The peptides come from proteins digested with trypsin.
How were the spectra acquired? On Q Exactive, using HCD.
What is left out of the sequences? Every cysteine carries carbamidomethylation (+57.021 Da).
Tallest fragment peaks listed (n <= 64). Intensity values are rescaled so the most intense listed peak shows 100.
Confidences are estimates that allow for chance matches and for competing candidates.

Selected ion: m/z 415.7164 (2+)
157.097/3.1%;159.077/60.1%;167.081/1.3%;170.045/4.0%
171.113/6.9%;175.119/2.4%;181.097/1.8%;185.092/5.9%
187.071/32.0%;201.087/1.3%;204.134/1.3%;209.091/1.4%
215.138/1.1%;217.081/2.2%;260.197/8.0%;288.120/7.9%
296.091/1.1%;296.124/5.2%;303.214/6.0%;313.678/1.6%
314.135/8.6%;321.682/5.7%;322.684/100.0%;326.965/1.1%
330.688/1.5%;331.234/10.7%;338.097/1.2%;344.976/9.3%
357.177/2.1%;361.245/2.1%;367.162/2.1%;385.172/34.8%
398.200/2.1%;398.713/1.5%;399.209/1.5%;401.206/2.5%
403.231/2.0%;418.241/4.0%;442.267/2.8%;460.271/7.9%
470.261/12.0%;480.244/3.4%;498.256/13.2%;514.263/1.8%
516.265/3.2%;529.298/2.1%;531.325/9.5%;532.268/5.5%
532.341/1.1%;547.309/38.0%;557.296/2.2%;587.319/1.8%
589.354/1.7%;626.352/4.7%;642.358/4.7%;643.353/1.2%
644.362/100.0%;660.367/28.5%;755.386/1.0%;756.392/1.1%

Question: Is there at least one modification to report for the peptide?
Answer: No, there is none to report.

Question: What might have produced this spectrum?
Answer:
#1 GEPSEALK (0.99)

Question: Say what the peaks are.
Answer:
- 157.10: int(PS-CO)
- 159.08: a2
- 167.08: int(PS-H2O)
- 185.09: int(PS)
- 187.07: b2
- 201.09: int(EA)
- 217.08: int(SE)
- 260.20: y2
- 288.12: int(SEA)
- 296.12: int(EPS-H2O)
- 313.68: y6-H2O²⁺
- 314.14: int(EPS)
- 322.68: y6²⁺
- 331.23: y3
- 385.17: int(PSEA)
- 401.21: int(SEAL)
- 442.27: y4-H2O
- 498.26: int(PSEAL)
- 529.30: y5-H2O
- 547.31: y5
- 626.35: y6-H2O
- 644.36: y6

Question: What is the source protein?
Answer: Superoxide dismutase [Fe] (sodB, O67470), residues 95 to 102.